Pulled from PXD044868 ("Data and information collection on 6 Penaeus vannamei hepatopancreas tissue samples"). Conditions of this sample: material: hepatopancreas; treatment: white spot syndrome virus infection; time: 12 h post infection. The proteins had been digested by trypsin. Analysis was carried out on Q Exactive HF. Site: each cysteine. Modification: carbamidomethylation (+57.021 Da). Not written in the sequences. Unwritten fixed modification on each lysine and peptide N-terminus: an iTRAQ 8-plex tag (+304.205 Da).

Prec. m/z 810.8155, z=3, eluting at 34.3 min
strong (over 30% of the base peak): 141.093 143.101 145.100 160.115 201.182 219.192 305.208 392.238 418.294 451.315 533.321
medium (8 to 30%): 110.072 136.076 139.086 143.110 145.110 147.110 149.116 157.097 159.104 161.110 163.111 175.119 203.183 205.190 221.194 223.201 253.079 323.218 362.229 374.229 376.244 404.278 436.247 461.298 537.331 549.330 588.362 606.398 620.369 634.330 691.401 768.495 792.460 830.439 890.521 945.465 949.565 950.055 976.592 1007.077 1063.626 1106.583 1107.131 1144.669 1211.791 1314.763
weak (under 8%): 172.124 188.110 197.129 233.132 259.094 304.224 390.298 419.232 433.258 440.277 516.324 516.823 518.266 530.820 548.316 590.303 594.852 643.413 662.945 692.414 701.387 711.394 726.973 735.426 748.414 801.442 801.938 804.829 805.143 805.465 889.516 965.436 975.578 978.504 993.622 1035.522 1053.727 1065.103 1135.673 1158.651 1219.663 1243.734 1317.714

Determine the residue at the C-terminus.
Lysine, K.

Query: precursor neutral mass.
2429.425 Da, calculated as (m/z − 1.00728) × 3.

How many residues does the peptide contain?
A total of 16 residues.

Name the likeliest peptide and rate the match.
LN(deam)GSATEGAIGTGLKK
Conf.: 99%

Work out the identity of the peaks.
a1 = 390.298 | b1 = 418.294 | y1 = 451.315 | b2 = 533.321 | y6(2+) = 606.398 | y7(2+) = 662.945 | y9(2+) = 726.973 | b5 = 748.414 | precursor-NH3(3+) = 805.143 | y14(2+) = 949.565 | b7 = 978.504 | y15(2+) = 1007.077 | b8 = 1035.522 | y4 = 1053.727 | b9 = 1106.583 | y6 = 1211.791 | b10 = 1219.663

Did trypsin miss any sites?
1 in total, after K15.

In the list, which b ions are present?
b1, b2, b5, b7, b8, b9 and b10.

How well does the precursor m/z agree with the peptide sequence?
Since the calculated m/z is 810.8159, the error works out to -0.5 ppm.

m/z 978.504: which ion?
The peak at m/z 978.504 comes from b7, that is, the first 7 residues (LNGSATE), charge 1+.